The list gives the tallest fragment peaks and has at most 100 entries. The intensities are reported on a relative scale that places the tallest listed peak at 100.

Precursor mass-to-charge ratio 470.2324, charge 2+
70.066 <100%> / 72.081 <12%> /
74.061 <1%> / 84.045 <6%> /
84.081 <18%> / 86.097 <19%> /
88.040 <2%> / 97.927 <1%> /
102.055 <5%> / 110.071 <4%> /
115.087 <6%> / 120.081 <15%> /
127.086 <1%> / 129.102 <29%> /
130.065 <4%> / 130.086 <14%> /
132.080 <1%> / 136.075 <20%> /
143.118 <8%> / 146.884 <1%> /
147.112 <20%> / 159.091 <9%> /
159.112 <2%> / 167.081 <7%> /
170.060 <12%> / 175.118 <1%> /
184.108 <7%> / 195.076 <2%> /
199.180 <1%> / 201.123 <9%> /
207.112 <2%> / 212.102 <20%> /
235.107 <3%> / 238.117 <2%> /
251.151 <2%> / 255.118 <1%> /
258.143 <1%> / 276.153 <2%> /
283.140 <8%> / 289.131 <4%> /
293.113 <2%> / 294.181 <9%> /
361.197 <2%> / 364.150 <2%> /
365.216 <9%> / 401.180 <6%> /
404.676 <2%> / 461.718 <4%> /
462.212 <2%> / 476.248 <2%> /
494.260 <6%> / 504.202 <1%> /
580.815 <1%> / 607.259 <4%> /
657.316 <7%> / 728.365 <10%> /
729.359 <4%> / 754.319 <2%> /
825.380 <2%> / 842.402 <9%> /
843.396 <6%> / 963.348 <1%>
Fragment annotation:
ion	m/z
Imm-P	70.066
Imm-E-H2O	84.045
Imm-K-NH3	84.081
Imm-E	102.055
Imm-F	120.081
y1-H2O	129.102
y1-NH3	130.086
Imm-Y	136.075
y1	147.112
a2	184.108
b2-NH3	195.076
int. AY-CO	207.112
b2	212.102
int. AY	235.107
b3	283.140
int. YE	293.113
y2	294.181
int. AYE	364.150
y3	365.216
precursor-NH3^2	461.718
y4-H2O	476.248
y4	494.260
y6	728.365
y7-NH3	825.380
y7	842.402
Best candidate: PNAYEAFK (0.99)
Modifications: none
Explained intensity: 68%
From protein: DNA ligase 3 (LIG3, P49916)
Position in protein: 435-442
Precursor neutral mass: 938.450 Da

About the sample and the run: Organism of origin: Homo sapiens. Sample conditions: strain: LoVo. The fragments were produced by HCD.